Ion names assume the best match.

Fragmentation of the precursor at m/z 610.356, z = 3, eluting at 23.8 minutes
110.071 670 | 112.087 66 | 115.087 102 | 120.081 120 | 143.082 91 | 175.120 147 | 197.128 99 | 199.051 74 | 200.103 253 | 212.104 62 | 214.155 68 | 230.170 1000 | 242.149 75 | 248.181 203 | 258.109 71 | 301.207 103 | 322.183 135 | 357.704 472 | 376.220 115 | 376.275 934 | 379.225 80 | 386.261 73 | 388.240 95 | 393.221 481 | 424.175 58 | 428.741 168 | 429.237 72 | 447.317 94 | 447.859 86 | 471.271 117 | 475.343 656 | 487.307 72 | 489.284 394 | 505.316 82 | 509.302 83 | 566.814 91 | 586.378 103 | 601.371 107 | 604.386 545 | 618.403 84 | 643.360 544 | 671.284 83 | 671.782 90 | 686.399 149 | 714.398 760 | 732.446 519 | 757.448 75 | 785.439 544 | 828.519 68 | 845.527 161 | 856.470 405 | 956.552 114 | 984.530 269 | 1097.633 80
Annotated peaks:
376.275 y1 +K(+229.16)
475.343 y2 +V
604.386 y3 +E
732.446 y4 +Q
845.527 y5 +I
301.207 b1 +(+229.16)-A
388.240 b2 +S
489.284 b3 +T
643.360 b5 +PG
714.398 b6 +A
785.439 b7 +A
856.470 b8 +A
984.530 b9 +Q
586.378 y3-H2O
956.552 y6-NH3
471.271 b3-H2O
686.399 a6
115.087 AA-CO internal
143.082 AA internal
200.103 AQ internal
214.155 QI-CO internal
242.149 QI internal
258.109 QE internal
230.170 cleaved tag
Match: (+229.16)-ASTPGAAAQIQEVK(+229.16)
Estimated probability: 0.99
Alternative assignments: nothing close
Molecular formula: C74[13C]8H139N19[15N]2O25; Calculated mass: 1828.0460 Da; Share of listed intensity explained: 66%; Measured neutral mass: 1828.046 Da

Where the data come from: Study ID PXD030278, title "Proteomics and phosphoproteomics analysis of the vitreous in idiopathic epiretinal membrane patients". Sampled organism(s): Homo sapiens. The sample: material: vitreous humor. Proteolysis: trypsin. Fragmentation was carried out by HCD, with Orbitrap Exploris 480 as the instrument.